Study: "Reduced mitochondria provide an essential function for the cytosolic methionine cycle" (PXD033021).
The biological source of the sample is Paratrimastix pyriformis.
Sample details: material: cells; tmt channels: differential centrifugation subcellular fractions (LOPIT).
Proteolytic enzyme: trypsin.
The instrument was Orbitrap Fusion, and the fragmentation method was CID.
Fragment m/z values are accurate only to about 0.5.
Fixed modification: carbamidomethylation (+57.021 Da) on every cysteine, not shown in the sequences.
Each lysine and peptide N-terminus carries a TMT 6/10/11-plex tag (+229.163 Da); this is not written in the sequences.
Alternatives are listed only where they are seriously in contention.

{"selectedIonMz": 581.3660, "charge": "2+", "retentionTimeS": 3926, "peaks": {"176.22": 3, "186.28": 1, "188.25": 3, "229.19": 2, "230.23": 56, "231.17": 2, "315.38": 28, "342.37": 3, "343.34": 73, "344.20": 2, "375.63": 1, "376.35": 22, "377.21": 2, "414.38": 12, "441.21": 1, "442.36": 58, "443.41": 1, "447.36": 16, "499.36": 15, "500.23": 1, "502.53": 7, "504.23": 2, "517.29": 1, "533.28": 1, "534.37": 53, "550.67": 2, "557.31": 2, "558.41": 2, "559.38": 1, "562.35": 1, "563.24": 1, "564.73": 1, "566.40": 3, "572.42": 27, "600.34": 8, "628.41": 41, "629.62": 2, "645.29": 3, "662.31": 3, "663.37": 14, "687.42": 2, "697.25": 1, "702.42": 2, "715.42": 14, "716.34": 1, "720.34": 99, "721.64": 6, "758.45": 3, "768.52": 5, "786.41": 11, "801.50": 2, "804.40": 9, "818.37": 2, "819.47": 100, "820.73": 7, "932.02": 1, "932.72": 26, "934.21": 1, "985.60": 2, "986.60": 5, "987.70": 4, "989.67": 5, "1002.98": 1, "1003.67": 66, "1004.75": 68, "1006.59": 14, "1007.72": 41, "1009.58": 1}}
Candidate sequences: {"LVGESAK": 0.99}
Modifications: only the fixed ones
Precursor error: +0.3 ppm
Intensity explained: 62%
Backbone bonds with an ion: 6 of 6
Protein match: Luminal-binding protein 4 (PAPYR_3039, A0ABQ8UTB7)
Precursor neutral mass: 1160.717 Da
Residues the ladder does not order: none
Matched peaks: 315.38 a(1); 343.34 b(1); 376.35 y(1); 377.21 y(1) isotope; 414.38 a(2); 442.36 b(2); 443.41 b(2) isotope; 447.36 y(2); 499.36 b(3); 500.23 b(3) isotope; 534.37 y(3); 572.42 precursor-H2O 2+; 600.34 a(4); 628.41 b(4); 663.37 y(4); 715.42 b(5); 716.34 b(5) isotope; 720.34 y(5); 758.45 a(6); 768.52 b(6)-H2O; 786.41 b(6); 819.47 y(6)